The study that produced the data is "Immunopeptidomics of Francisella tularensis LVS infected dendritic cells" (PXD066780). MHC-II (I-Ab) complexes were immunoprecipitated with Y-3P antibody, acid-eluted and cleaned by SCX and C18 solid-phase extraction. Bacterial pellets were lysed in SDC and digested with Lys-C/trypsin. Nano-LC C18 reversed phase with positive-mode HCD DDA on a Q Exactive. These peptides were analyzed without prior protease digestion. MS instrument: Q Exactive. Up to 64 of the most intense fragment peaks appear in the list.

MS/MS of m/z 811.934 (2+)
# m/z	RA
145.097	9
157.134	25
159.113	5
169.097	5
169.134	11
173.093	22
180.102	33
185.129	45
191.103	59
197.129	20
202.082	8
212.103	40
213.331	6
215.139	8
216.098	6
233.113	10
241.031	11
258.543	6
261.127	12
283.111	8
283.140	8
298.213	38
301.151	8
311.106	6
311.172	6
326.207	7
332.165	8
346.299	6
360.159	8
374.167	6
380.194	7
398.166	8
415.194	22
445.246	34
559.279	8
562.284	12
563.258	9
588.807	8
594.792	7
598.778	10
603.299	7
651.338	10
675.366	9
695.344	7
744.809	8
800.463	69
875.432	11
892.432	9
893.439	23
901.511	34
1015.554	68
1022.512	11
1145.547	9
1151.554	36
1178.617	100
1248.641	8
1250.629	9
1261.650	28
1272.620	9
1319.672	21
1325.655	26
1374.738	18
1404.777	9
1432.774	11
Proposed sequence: LALM(+15.99)YNTPRAATITA
How sure: firm
Next best: nothing close
Modifications: oxidation on M4; Chemical formula: C71H119N19O22S; Theoretical neutral mass: 1621.8498 Da; Matched intensity: 61%; Cleavages seen: 8 of 14; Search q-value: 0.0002; Source protein: cAMP-dependent protein kinase type II-beta regulatory subunit (Prkar2b, P31324); Location: 222-236; Species: Mus musculus; Precursor neutral mass: 1621.853 Da
Explained peaks: 191.103 (y2), 800.463 (y8), 901.511 (y9), 1015.554 (y10), 1178.617 (y11), 1325.655 (y12), 185.129 (b2), 298.213 (b3), 445.246 (b4), 1319.672 (b12), 1432.774 (b13), 173.093 (y2-H2O), 1261.650 (y12-CH4SO), 1374.738 (y13-CH4SO), 651.338 (b12-H2O++), 157.134 (a2), 1404.777 (a13), 197.129 (int TI-H2O), 215.139 (int TI), 216.098 (int NT), 261.127 (int LM(+15.99)), 283.111 (int M(+15.99)Y-CO), 311.106 (int M(+15.99)Y), 332.165 (int ALM(+15.99))